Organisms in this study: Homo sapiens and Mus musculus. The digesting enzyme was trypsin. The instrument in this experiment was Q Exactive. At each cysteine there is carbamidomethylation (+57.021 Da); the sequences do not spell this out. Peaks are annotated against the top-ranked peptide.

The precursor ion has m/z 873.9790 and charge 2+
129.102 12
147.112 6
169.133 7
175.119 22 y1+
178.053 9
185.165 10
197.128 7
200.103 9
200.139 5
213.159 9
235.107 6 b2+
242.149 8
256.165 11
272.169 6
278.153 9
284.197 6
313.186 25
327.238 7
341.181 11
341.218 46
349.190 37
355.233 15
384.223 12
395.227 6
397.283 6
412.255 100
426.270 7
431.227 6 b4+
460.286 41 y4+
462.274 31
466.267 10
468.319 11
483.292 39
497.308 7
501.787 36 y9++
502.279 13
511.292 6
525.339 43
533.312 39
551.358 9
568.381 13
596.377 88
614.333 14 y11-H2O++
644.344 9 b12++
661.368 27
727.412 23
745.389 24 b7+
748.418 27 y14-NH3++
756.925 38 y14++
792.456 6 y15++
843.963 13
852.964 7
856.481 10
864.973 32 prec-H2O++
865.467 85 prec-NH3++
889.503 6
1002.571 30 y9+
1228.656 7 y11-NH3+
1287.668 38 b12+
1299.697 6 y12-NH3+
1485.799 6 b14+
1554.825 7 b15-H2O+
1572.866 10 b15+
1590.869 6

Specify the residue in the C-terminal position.
R, arginine.

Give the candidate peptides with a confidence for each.
YAPVAKDLASRDVVSR
How sure: 0.99

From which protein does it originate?
Succinate dehydrogenase [ubiquinone] flavoprotein subunit, mitochondrial (SDHA, P31040, Homo sapiens), residues 330 to 345 (not unique: other genes encoding it, 1).

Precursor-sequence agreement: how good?
Compared with the calculated m/z (873.9785), the error amounts to +0.6 ppm.

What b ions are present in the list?
b2, b4, b7, b12, b14 and b15.